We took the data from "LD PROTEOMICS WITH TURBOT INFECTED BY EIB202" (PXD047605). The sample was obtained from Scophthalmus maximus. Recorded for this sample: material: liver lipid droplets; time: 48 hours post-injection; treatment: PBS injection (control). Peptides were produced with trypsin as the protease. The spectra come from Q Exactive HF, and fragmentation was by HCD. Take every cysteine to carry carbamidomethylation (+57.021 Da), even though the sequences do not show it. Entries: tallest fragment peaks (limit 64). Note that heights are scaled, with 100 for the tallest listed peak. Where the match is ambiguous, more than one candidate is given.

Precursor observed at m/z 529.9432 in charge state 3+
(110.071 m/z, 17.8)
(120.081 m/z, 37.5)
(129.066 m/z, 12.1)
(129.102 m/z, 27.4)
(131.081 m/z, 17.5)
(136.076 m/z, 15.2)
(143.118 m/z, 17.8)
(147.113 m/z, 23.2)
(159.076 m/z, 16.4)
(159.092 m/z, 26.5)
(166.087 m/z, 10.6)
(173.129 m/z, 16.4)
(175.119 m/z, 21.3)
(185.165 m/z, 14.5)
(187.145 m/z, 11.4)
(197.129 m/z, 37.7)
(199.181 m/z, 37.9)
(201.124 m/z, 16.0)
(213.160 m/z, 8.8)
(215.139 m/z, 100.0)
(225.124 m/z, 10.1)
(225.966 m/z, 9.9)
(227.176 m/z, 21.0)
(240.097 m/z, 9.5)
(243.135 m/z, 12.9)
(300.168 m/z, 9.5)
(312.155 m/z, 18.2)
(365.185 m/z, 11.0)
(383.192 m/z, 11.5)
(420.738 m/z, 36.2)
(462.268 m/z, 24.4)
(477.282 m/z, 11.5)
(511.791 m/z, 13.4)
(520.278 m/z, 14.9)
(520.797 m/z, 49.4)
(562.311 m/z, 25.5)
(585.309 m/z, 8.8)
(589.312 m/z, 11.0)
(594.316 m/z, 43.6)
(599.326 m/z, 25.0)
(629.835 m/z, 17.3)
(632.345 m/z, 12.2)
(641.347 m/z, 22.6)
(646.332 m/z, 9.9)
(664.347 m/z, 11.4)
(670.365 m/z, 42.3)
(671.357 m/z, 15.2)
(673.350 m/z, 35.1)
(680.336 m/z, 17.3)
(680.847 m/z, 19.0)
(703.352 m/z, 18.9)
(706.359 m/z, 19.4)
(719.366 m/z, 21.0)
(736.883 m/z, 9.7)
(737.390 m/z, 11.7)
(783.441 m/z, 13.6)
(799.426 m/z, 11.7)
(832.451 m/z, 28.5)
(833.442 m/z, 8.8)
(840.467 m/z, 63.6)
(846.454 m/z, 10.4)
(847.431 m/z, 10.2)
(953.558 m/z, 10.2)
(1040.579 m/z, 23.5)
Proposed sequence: EISAM[Oxidation]SLGLAHSLSR [0.99]
Molecular formula: C66H114N20O23S | Calculated mass: 1586.8086 Da | Share of listed intensity explained: 54% | Backbone bonds with an ion: 11 of 14
Peak labels: a2 215.139 | y8 840.467 | y10 2+ 520.797 | y11 2+ 594.316 | y6 670.365 | y8 2+ 420.738 | y13 2+ 673.350 | y5 599.326 | y4 462.268 | y10 1040.579 | y13-CH4SO 2+ 641.347 | y1 175.119 | b3-H2O 312.155 | imm. H 110.071 | int. SA-CO 131.081 | y12 2+ 629.835 | int. IS-CO 173.129 | int. SA 159.076 | int. IS 201.124 | y7 783.441 | y10-H2O 2+ 511.791 | b2 243.135 | b4-H2O 383.192 | y9 2+ 477.282 | y13-H2O 2+ 664.347 | y9 953.558 | b2-H2O 225.124 | y5 2+ 300.168 | y11-H2O 2+ 585.309